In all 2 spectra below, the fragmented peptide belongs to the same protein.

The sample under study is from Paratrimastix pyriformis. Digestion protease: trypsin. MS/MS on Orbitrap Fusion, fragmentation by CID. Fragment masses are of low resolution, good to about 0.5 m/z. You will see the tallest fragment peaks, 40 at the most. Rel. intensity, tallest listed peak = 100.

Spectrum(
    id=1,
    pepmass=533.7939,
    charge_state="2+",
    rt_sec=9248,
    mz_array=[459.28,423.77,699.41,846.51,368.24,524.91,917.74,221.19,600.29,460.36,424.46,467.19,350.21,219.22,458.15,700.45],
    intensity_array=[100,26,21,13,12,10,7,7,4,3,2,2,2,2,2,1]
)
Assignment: [+229.1629]-DIAAVFAM, 99%
Fragment matches:
- 221.19: y2
- 350.21: y3-H2O
- 368.24: y3
- 524.91: prec-H2O^2
- 600.29: b4
- 699.41: b5
- 700.45: b5 13C
- 846.51: b6
- 917.74: b7

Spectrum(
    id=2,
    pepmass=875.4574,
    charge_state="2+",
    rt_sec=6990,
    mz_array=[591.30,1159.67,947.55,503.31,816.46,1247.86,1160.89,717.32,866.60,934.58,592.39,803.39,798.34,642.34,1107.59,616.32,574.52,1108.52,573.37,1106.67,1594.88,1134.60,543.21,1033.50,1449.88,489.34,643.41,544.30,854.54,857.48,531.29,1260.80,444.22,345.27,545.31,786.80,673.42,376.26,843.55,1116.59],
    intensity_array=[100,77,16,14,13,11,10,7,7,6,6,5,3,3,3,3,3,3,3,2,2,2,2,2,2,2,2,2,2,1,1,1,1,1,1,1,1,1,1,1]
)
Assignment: [+229.1629]-ASDLTVMPDPATFR, 99%
Fragment matches:
- 503.31: b3
- 573.37: y5-H2O
- 574.52: y5-NH3
- 591.30: y5
- 592.39: y5 13C
- 616.32: b4
- 717.32: b5
- 798.34: b6-H2O
- 803.39: y7
- 816.46: b6
- 866.60: prec-H2O^2
- 934.58: y8
- 947.55: b7
- 1033.50: y9
- 1116.59: y10-H2O
- 1134.60: y10
- 1159.67: b9
- 1247.86: y11
- 1449.88: y13

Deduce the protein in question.
Glutamine synthetase (PAPYR_6825, A0ABQ8UJ02).

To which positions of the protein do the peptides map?
ASDLTVMPDPATFR (72-85), DIAAVFAM (281-288).

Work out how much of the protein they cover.
Sequence coverage is 5% (22 of 435 residues).